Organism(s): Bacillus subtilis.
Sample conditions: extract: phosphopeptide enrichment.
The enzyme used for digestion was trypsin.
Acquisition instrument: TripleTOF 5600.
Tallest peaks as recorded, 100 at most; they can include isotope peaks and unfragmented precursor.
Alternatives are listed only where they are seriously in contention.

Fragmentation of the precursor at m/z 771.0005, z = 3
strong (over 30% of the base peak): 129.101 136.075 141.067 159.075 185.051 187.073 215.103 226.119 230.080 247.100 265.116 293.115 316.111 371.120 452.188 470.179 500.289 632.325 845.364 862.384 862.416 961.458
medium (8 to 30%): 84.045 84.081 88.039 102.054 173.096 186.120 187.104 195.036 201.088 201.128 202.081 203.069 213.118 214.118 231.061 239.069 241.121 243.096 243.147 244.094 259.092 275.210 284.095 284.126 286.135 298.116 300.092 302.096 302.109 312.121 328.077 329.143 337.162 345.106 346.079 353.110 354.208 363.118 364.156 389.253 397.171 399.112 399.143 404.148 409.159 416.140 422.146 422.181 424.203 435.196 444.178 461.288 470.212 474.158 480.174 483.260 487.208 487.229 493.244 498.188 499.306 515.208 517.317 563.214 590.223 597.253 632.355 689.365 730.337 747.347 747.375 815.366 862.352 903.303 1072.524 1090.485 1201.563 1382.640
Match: ADDNVVDAEYEEVN(deam)DDQNKK
Probability correct: 0.75
Close rivals: ADDNVVDAEYEEVNDDQ(deam)NKK 0.05
Precursor neutral mass: 2309.980 Da
Fragment ions, assuming the first:
* 84.045 = imm. E-H2O
* 84.081 = imm. K-NH3
* 88.039 = imm. D
* 102.054 = imm. E
* 129.101 = y1-H2O+
* 136.075 = imm. Y
* 159.075 = a2+
* 187.073 = b2+
* 275.210 = y2+
* 302.096 = b3+
* 316.111 = DAE internal
* 329.143 = DNV internal
* 345.106 = DDN internal
* 389.253 = y3+
* 399.112 = b4-NH3+
* 416.140 = b4+
* 498.188 = b5-NH3+
* 500.289 = y4-NH3+
* 515.208 = b5+
* 517.317 = y4+
* 597.253 = b6-NH3+
* 632.325 = y5+
* 730.337 = y6-NH3+
* 747.375 = y6+
* 845.364 = y7-NH3+
* 862.384 = y7+
* 961.458 = y8+
* 1090.485 = y9+